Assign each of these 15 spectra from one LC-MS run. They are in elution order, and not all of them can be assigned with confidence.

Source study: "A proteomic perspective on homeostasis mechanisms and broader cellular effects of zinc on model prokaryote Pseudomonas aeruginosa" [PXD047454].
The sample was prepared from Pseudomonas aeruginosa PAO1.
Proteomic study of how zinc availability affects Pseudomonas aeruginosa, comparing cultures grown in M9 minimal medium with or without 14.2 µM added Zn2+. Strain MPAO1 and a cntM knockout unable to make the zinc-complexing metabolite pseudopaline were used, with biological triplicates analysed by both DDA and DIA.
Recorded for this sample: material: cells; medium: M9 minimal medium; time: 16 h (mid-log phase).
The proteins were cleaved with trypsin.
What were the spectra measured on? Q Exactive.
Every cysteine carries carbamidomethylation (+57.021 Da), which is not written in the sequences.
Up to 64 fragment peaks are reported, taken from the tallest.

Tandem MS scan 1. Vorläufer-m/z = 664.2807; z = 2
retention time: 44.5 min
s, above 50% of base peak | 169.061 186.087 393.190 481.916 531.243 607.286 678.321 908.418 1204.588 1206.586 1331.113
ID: GQSM(ox)TEAVDSMR
Posterior probability: 90%
Chemical formula: C50H86N16O22S2; Calculated mass: 1326.5544 Da; Species: Pseudomonas aeruginosa; Measured neutral mass: 1326.547 Da
Identified fragments: 908.418 -> y8+, 678.321 -> y6+, 393.190 -> y3+, 607.286 -> y5+, 186.087 -> b2+, 169.061 -> b2-NH3+

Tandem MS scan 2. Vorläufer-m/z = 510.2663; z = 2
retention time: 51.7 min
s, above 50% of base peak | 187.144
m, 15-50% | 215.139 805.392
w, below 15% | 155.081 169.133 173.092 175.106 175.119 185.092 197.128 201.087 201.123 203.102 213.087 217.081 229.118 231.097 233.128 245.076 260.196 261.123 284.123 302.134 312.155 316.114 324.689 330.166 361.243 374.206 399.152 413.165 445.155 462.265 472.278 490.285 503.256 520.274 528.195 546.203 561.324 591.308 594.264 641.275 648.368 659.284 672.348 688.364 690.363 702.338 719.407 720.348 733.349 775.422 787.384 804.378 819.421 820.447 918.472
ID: TLDEAETIK
Posterior probability: 99%
Chemical formula: C43H74N10O18; Calculated mass: 1018.5183 Da; Species: Pseudomonas aeruginosa; Measured neutral mass: 1018.518 Da
Identified fragments: 187.144 -> a2+, 805.392 -> y7+, 215.139 -> b2+, 561.324 -> y5+, 361.243 -> y3+, 201.087 -> internal EA, 690.363 -> y6+, 173.092 -> internal EA-CO, 284.123 -> internal AET-H2O, 245.076 -> internal DE, 302.134 -> internal AET, 316.114 -> internal DEA, 260.196 -> y2+, 197.128 -> b2-H2O+, 445.155 -> internal DEAE, 787.384 -> y7-H2O+, 641.275 -> b6-H2O+, 229.118 -> internal LD, 330.166 -> b3+, 490.285 -> y4+, 918.472 -> y8+, 201.123 -> internal LD-CO, 231.097 -> internal ET, 213.087 -> internal ET-H2O, 312.155 -> b3-H2O+, 217.081 -> internal DE-CO, 659.284 -> b6+, 672.348 -> y6-H2O+, 472.278 -> y4-H2O+
Likely interfering peptide: TTVEESLSR (2+, m/z 511.26): 175.119 -> y1+, 203.102 -> b2+, 462.265 -> y4+, 591.308 -> y5+, 720.348 -> y6+, 819.421 -> y7+

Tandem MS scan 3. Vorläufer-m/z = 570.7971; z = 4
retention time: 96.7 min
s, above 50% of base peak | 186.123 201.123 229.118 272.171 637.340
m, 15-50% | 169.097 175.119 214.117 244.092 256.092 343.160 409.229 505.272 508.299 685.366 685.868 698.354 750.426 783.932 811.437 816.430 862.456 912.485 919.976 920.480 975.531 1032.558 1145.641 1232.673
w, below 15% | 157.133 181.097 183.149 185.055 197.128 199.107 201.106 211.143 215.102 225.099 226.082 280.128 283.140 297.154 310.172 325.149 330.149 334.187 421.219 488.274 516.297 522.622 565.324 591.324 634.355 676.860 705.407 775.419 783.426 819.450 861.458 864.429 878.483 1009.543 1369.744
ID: VENVDSAPVHSLGPQLEVHPR
Posterior probability: 99%
Chemical formula: C99H158N30O32; Calculated mass: 2279.1658 Da; Species: Pseudomonas aeruginosa; Measured neutral mass: 2279.159 Da
Identified fragments: 201.123 -> a2+, 186.123 -> internal NV-CO, 229.118 -> b2+, 637.340 -> y5+, 272.171 -> y2+, 508.299 -> y4+, 750.426 -> y6+, 1032.558 -> y9+, 409.229 -> y3+, 343.160 -> b3+, 920.480 -> y17++ M+1, 1232.673 -> y11+, 685.868 -> y12++ M+1, 783.932 -> y14++ M+1, 685.366 -> y12++, 214.117 -> internal NV, 975.531 -> y8+, 919.976 -> y17++, 169.097 -> internal AP, 175.119 -> y1+, 862.456 -> y16++, 1145.641 -> y10+, 244.092 -> internal EN, 226.082 -> internal EN-H2O, 783.426 -> y14++, 676.860 -> y12-NH3++, 334.187 -> internal PVH, 878.483 -> y7+, 522.622 -> y14+++, 310.172 -> y5-H2O++, 861.458 -> y7-NH3+, 591.324 -> internal PVHSLG, 225.099 -> internal HS, 488.274 -> y8++, 197.128 -> internal PV, 215.102 -> internal VD, 283.140 -> internal GPQ, 421.219 -> internal PVHS, 325.149 -> b3-H2O+

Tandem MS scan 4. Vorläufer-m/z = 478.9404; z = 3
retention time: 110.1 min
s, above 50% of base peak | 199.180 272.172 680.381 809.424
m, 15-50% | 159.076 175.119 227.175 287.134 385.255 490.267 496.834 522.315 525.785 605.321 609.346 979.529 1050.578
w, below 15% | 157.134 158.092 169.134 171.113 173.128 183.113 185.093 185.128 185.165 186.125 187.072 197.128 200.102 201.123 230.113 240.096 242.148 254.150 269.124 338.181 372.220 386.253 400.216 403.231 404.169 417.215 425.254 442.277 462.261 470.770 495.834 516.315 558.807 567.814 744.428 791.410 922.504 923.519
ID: LLSAAGLEASHLPR
Posterior probability: 99%
Chemical formula: C63H107N19O19; Calculated mass: 1433.7991 Da; Species: Pseudomonas aeruginosa; Measured neutral mass: 1433.799 Da
Identified fragments: 199.180 -> a2+, 809.424 -> y7+, 680.381 -> y6+, 272.172 -> y2+, 175.119 -> y1+, 979.529 -> y9+, 159.076 -> internal SA, 609.346 -> y5+, 525.785 -> b11++, 385.255 -> y3+, 490.267 -> y9++, 522.315 -> y4+, 227.175 -> b2+, 287.134 -> internal SAAG, 791.410 -> y7-H2O+, 922.504 -> y8+, 171.113 -> internal GL, 230.113 -> internal SAA, 242.148 -> internal AGL, 201.123 -> internal LS, 200.102 -> internal AAG, 338.181 -> internal SHL, 173.128 -> internal LS-CO, 183.113 -> internal LS-H2O, 158.092 -> y1-NH3+

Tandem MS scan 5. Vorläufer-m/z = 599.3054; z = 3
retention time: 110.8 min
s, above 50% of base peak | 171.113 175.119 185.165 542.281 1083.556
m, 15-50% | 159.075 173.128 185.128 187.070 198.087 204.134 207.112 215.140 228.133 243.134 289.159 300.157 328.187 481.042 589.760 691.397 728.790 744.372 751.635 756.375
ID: GLGELENPELHQQFGK
Posterior probability: 90%
Chemical formula: C79H122N22O26; Calculated mass: 1794.8901 Da; Species: Pseudomonas aeruginosa; Measured neutral mass: 1794.894 Da
Identified fragments: 542.281 -> y9++, 1083.556 -> y9+, 171.113 -> b2+, 744.372 -> y6+, 228.133 -> b3+, 300.157 -> internal LGE, 204.134 -> y2+

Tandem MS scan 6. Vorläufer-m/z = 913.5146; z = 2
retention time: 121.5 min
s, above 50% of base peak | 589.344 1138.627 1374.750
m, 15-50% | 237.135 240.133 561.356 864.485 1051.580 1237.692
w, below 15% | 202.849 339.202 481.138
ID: VPAAIHVSPEAIAGGPLAR
Posterior probability: 90%
Chemical formula: C82H136N24O23; Calculated mass: 1825.0210 Da; Species: Pseudomonas aeruginosa; Measured neutral mass: 1825.015 Da
Identified fragments: 1138.627 -> y12+, 1374.750 -> y14+, 589.344 -> b6+, 1237.692 -> y13+, 1051.580 -> y11+, 240.133 -> internal PAA, 237.135 -> internal HV, 339.202 -> b4+

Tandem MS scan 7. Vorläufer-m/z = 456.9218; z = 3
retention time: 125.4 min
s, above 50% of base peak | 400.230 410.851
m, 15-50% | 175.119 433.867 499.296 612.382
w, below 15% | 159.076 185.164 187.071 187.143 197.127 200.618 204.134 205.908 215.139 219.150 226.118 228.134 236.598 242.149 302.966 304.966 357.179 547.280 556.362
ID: GETLNLELVPQR
Posterior probability: 90%
Chemical formula: C59H101N17O20; Calculated mass: 1367.7409 Da; Species: Pseudomonas aeruginosa; Measured neutral mass: 1367.744 Da
Identified fragments: 400.230 -> y3+, 175.119 -> y1+, 499.296 -> y4+, 612.382 -> y5+, 200.618 -> y3++, 159.076 -> a2+, 187.143 -> internal TL-CO, 187.071 -> b2+, 228.134 -> internal LN, 215.139 -> internal TL, 226.118 -> internal PQ, 197.127 -> internal VP

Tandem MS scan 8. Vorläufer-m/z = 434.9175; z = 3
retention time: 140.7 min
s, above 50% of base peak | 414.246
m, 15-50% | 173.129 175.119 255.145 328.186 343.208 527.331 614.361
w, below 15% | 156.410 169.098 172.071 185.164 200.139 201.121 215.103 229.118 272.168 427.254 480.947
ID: VDLVVYSLAAPR
Posterior probability: 99%
Chemical formula: C60H99N15O17; Calculated mass: 1301.7343 Da; Species: Pseudomonas aeruginosa; Measured neutral mass: 1301.731 Da
Identified fragments: 414.246 -> y4+, 328.186 -> b3+, 255.145 -> y2-NH3+, 614.361 -> y6+, 343.208 -> y3+, 527.331 -> y5+, 175.119 -> y1+, 173.129 -> internal SL-CO, 427.254 -> b4+, 229.118 -> internal DL, 272.168 -> y2+, 215.103 -> b2+, 169.098 -> internal AP, 201.121 -> internal SL

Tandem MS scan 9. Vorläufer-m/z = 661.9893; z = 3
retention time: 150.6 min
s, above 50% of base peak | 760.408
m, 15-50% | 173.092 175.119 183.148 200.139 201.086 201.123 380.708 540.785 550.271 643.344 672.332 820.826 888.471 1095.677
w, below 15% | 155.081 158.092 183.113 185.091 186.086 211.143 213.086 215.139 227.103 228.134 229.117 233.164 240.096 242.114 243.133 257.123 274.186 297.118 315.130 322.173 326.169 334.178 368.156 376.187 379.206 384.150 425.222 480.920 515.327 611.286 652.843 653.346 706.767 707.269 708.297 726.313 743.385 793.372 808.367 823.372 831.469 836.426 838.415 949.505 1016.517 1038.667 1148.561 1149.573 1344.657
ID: AETGFGYIEQGAPLGNGFR
Posterior probability: 90%
Chemical formula: C89H130N24O28; Calculated mass: 1982.9486 Da; Species: Pseudomonas aeruginosa; Measured neutral mass: 1982.946 Da
Identified fragments: 760.408 -> y7+, 550.271 -> y5+, 175.119 -> y1+, 380.708 -> y7++, 201.086 -> b2+, 888.471 -> y9+, 173.092 -> a2+, 257.123 -> internal QGA, 1016.517 -> y10+, 743.385 -> y7-NH3+, 297.118 -> internal EQG-H2O, 708.297 -> b7-H2O+, 158.092 -> y1-NH3+, 726.313 -> b7+, 379.206 -> y3+, 315.130 -> internal EQG

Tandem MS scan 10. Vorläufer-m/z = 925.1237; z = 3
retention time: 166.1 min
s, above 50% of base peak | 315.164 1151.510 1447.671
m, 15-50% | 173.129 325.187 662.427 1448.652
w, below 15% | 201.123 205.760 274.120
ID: SLNIPLNALFDQPAQPQPDSHEGER
Posterior probability: 60%
Runners-up: something else (prob. 40%)
Measured neutral mass: 2772.349 Da
Identified fragments: 315.164 -> b3+, 1151.510 -> y10+, 1447.671 -> y13+, 173.129 -> a2+, 325.187 -> internal NIP, 201.123 -> b2+

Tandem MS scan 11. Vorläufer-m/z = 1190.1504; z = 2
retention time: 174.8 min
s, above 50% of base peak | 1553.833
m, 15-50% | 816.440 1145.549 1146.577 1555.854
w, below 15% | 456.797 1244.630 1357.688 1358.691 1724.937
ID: LLAQETGLPVIVAEEPLTCVAR
Posterior probability: 60%
Runners-up: something else (prob. 40%)
Measured neutral mass: 2378.286 Da
Identified fragments: 1553.833 -> y14+, 816.440 -> y7+, 1244.630 -> y11+

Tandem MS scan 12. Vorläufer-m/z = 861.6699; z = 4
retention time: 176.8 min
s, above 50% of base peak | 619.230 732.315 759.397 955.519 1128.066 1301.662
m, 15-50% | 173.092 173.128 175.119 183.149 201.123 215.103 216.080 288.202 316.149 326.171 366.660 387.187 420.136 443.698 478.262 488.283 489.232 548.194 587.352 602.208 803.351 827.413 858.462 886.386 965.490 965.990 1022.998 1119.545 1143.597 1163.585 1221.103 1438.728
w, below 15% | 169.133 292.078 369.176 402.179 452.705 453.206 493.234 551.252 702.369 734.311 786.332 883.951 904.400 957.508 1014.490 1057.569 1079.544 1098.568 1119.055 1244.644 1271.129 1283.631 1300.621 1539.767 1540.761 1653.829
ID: CMQQALATVDAPIDYLNTHGTSTPVGDVAEIR
Posterior probability: 99%
Chemical formula: C146H235N41O51S2; Calculated mass: 3442.6497 Da; Species: Pseudomonas aeruginosa; Measured neutral mass: 3442.650 Da
Identified fragments: 1128.066 -> y21++, 955.519 -> y9+, 619.230 -> b5+, 1301.662 -> y13+, 732.315 -> b6+, 759.397 -> y7+, 587.352 -> y5+, 803.351 -> b7+, 326.171 -> internal PID, 1438.728 -> y14+, 1221.103 -> y23++, 288.202 -> y2+, 886.386 -> b8-H2O+, 387.187 -> internal ATVD, 316.149 -> internal TVD, 1022.998 -> y19++, 965.990 -> y18++ M+1, 175.119 -> y1+, 478.262 -> y9++, 173.128 -> internal TV-CO, 548.194 -> b4+, 965.490 -> y18++, 489.232 -> internal PIDY, 1119.545 -> y21-NH3++, 420.136 -> b3+, 827.413 -> y16++, 1143.597 -> y11+, 201.123 -> internal TV, 488.283 -> y4+, 215.103 -> internal VD, 173.092 -> internal AT, 858.462 -> y8+, 602.208 -> b5-NH3+, 1163.585 -> y22++, 1244.644 -> y12+, 369.176 -> internal PVGD, 1653.829 -> y16+, 904.400 -> b8+, 1014.490 -> y19-NH3++, 1079.544 -> y20++, 702.369 -> y6+, 786.332 -> b7-NH3+, 883.951 -> y17++, 1539.767 -> y15+, 292.078 -> b2+, 1119.055 -> y21-H2O++

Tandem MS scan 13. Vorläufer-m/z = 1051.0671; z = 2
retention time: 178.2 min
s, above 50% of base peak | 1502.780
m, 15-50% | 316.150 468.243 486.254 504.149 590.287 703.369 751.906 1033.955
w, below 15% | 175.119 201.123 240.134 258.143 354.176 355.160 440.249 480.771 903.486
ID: GLSLDIPAGQFVTVIGSNGAGK
Posterior probability: 90%
Chemical formula: C93H153N25O30; Calculated mass: 2100.1215 Da; Species: Pseudomonas aeruginosa; Measured neutral mass: 2100.120 Da
Identified fragments: 1502.780 -> y16+, 590.287 -> y7+, 468.243 -> b5-H2O+, 486.254 -> b5+, 316.150 -> internal SLD, 703.369 -> y8+, 751.906 -> y16++, 903.486 -> y10+, 258.143 -> b3+, 201.123 -> internal LS, 354.176 -> internal PAGQ, 240.134 -> b3-H2O+

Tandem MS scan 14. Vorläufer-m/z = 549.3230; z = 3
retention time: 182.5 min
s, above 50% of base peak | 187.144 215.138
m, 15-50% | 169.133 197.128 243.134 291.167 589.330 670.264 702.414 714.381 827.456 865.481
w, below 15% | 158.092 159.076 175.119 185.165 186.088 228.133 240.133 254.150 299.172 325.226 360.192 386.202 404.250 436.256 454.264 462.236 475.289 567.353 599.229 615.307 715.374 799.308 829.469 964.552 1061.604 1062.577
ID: TLVGTLPVYLNALSGK
Posterior probability: 99%
Chemical formula: C76H128N18O22; Calculated mass: 1644.9451 Da; Species: Pseudomonas aeruginosa; Measured neutral mass: 1644.947 Da
Identified fragments: 187.144 -> a2+, 215.138 -> b2+, 865.481 -> y8+, 589.330 -> y6+, 197.128 -> b2-H2O+, 291.167 -> y3+, 702.414 -> y7+, 567.353 -> b6-H2O+, 299.172 -> internal LNA, 964.552 -> y9+, 1061.604 -> y10+, 404.250 -> y4+, 475.289 -> y5+, 360.192 -> internal PVY, 462.236 -> internal YLNA, 454.264 -> b5-H2O+, 386.202 -> internal NALS, 228.133 -> internal LN, 158.092 -> internal NA-CO, 186.088 -> internal NA, 159.076 -> internal GT

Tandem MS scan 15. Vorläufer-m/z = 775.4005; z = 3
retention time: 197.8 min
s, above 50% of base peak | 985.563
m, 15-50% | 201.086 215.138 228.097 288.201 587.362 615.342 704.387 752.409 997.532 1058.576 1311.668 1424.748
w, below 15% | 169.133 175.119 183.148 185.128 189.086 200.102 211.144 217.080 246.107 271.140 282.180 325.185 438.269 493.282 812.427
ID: STGAAELAAQLSEVLMHPETLR
Posterior probability: 90%
Chemical formula: C99H166N28O34S; Calculated mass: 2323.1842 Da; Species: Pseudomonas aeruginosa; Measured neutral mass: 2323.180 Da
Identified fragments: 1311.668 -> y11+, 615.342 -> y5+, 228.097 -> b3-H2O+, 752.409 -> y6+, 288.201 -> y2+, 215.138 -> internal TL, 1424.748 -> y12+, 201.086 -> internal AE, 812.427 -> y14++, 175.119 -> y1+, 217.080 -> internal SE, 271.140 -> internal AAQ, 189.086 -> b2+, 200.102 -> internal AQ, 246.107 -> b3+, 185.128 -> internal LA